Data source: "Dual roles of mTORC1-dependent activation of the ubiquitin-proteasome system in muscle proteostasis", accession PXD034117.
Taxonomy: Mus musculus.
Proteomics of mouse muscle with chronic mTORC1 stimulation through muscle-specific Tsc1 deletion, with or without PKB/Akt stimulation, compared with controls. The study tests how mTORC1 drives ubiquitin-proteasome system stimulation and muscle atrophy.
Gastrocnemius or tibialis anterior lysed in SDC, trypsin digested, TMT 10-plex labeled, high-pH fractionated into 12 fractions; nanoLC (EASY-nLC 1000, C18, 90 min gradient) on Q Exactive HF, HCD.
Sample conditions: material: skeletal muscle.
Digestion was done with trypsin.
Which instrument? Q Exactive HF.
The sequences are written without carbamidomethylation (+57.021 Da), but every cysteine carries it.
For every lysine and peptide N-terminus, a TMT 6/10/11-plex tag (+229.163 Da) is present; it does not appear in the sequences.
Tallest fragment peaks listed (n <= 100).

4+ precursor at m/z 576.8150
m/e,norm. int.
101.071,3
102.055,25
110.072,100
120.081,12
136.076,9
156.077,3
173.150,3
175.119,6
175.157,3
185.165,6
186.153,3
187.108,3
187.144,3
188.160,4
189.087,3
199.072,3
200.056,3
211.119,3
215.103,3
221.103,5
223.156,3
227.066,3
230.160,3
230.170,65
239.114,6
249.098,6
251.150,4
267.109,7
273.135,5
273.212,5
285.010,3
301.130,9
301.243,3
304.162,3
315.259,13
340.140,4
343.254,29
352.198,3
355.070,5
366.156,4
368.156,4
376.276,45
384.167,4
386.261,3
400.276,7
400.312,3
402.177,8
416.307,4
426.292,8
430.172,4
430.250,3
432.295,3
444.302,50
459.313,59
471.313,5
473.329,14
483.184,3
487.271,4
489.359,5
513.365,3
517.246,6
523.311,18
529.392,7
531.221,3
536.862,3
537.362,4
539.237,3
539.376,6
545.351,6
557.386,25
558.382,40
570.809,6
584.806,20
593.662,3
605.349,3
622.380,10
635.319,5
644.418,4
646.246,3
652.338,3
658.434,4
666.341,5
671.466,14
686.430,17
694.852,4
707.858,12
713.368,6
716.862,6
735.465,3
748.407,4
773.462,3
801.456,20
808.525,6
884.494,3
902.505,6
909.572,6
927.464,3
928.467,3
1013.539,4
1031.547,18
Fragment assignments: 110.072 = imm H, 230.170 = whole tag, 459.313 = y2-CH4SO, 444.302 = b2, 376.276 = y1, 558.382 = y3-CH4SO, 343.254 = b1, 102.055 = imm E, 557.386 = b3, 801.456 = b5, 584.806 = b8++, 1031.547 = b7, 523.311 = y2, 686.430 = b4, 671.466 = y4-CH4SO, 315.259 = a1, 707.858 = b10-H2O++, 622.380 = y3, 136.076 = imm Y, 301.130 = internal HY, 426.292 = b2-H2O, 402.177 = internal HYT, 529.392 = a3, 267.109 = internal EH, 716.862 = b10++, 808.525 = y5-CH4SO, 249.098 = internal EH-H2O, 239.114 = internal TH, 539.376 = b3-H2O, 909.572 = y6-CH4SO, 902.505 = b6, 273.135 = internal HY-CO, 221.103 = internal TH-H2O, 666.341 = b9++, 430.172 = internal EHY, 384.167 = internal HYT-H2O, 1013.539 = b7-H2O, 368.156 = internal TEH, 251.150 = internal HL, 658.434 = a4, 416.307 = a2, 884.494 = b6-H2O, 352.198 = internal THL, 483.184 = internal N(+0.98)TEH, 735.465 = y4, 211.119 = internal TH-CO, 531.221 = internal TEHY, 773.462 = a5, 605.349 = y3-NH3, 539.237 = internal HYTH, 223.156 = internal HL-CO
Sequence: ITIEN(+0.98)TEHYTHLVM(+15.99)K (0.99)
Modified residues: deamidation on N5 and oxidation on M14
Molecular formula: C97[13C]8H168N22[15N]2O31S
Precursor error: +3.1 ppm
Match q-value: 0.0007
Protein's organism: Mus musculus
Neutral mass: 2303.231 Da